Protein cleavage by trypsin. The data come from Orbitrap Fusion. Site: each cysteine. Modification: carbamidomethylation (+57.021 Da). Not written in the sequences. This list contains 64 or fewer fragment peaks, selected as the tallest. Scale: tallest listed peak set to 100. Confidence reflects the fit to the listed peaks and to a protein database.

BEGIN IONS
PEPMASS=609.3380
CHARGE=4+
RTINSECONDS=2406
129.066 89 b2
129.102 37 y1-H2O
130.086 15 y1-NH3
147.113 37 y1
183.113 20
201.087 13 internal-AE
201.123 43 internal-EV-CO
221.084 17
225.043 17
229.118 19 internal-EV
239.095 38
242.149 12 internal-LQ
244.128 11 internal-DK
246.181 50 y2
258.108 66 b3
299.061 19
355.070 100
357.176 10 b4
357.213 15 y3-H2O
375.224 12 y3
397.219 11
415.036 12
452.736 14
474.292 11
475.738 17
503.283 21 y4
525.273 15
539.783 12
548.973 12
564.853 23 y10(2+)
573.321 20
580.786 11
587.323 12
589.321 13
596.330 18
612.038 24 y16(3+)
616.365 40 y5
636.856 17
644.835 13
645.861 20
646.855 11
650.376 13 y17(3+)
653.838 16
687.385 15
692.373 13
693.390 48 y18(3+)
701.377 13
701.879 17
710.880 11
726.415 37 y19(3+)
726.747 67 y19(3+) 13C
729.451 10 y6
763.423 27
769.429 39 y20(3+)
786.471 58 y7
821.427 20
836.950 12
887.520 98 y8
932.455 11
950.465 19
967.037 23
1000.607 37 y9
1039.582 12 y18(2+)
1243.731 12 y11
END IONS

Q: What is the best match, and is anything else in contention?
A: GAEVEDLRAHIDKLTGILQEVK
Match confidence: confident
Close rivals: none in contention

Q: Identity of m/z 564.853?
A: For m/z 564.853, the assignment is y10(2+): the last 10 residues (KLTGILQEVK), charge 2+.

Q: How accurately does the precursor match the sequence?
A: Error in ppm: +0.1 (calculated m/z 609.3380).

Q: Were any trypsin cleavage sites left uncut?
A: The sequence shows 2: after R8 and K13.

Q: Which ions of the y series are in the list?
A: y1, y2, y3, y4, y5, y6, y7, y8, y9, y10, y11, y16, y17, y18, y19 and y20.